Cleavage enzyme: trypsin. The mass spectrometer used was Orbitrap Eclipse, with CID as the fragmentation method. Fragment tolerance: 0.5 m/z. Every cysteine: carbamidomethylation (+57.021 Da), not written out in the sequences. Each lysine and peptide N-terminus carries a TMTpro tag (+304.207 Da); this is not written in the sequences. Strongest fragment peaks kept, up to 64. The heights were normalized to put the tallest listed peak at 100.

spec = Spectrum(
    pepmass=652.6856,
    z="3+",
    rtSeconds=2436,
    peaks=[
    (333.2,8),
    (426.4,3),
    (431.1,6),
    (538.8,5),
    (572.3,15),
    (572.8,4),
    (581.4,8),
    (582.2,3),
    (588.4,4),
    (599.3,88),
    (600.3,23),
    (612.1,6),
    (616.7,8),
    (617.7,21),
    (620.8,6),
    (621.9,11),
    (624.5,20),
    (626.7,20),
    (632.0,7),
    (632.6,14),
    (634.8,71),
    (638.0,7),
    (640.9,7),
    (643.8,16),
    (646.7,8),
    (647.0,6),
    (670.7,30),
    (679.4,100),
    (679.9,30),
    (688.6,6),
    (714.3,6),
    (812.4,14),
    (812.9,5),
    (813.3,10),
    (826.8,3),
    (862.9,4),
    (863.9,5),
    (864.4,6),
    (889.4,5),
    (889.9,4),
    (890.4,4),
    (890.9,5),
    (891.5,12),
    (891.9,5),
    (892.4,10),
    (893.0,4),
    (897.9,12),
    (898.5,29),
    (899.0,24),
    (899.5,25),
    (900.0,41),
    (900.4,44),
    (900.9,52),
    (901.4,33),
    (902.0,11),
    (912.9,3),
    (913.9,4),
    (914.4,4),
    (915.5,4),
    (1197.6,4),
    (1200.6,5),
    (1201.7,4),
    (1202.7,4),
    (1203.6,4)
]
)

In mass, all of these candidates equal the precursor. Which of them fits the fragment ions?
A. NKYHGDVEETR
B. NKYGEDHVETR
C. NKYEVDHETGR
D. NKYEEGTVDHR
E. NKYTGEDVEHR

C (NKYEVDHETGR). Count of matched b and y ions: 2 for A, 4 for B, 11 for C, 4 for D and 2 for E.

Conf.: firm
Marked peaks: 333.2 is y3, 426.4 is b2++, 572.3 is b4++, 599.3 is y5, 600.3 is y5 isotope, 621.9 is b5++, 646.7 is prec-H2O+++, 670.7 is b6-H2O++, 679.4 is b6++, 714.3 is y6, 812.4 is b8++, 862.9 is b9++, 891.5 is b10++